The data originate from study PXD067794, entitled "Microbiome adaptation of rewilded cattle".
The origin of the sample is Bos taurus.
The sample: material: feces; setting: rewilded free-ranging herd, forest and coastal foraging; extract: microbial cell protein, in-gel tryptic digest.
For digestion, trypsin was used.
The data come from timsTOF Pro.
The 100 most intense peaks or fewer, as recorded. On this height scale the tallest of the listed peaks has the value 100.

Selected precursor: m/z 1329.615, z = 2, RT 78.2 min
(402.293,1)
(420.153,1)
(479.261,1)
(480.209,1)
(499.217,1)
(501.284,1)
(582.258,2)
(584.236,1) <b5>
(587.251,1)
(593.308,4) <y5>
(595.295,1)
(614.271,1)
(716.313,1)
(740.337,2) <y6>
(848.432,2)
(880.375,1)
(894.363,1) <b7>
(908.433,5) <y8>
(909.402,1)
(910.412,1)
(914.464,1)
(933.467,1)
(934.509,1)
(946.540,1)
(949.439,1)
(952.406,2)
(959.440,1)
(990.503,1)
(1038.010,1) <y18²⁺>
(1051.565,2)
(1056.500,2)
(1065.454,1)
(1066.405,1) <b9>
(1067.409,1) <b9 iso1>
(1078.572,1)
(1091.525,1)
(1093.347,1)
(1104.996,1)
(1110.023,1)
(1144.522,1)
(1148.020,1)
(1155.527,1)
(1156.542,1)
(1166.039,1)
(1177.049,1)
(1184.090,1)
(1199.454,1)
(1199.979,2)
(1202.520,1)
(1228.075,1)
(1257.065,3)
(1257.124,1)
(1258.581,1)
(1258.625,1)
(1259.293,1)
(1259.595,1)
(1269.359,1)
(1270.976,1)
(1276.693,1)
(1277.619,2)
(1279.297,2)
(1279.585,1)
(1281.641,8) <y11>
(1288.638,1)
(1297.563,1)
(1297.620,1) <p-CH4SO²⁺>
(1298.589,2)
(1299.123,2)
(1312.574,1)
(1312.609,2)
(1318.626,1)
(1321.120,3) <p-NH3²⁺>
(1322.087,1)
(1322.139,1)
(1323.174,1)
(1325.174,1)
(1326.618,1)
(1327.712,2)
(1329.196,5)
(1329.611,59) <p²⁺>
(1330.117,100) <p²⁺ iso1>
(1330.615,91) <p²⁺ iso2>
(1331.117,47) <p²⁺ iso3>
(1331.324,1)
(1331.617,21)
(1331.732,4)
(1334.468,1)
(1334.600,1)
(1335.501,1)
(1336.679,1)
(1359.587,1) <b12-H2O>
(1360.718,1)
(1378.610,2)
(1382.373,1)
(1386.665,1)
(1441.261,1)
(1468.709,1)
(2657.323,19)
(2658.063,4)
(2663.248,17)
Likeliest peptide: GSYFEYFGDPLTPYLPAM[Oxidation]PSSFR [strong, 90%]
Mods: oxidation on M18; Theoretical neutral mass: 2657.2148 Da; Protein's organism: Bos taurus; Stretches of unproven order: G1-E5, Y6-F7, G8-D9, P10-T12, P13-L15, P16-A17, P19-R23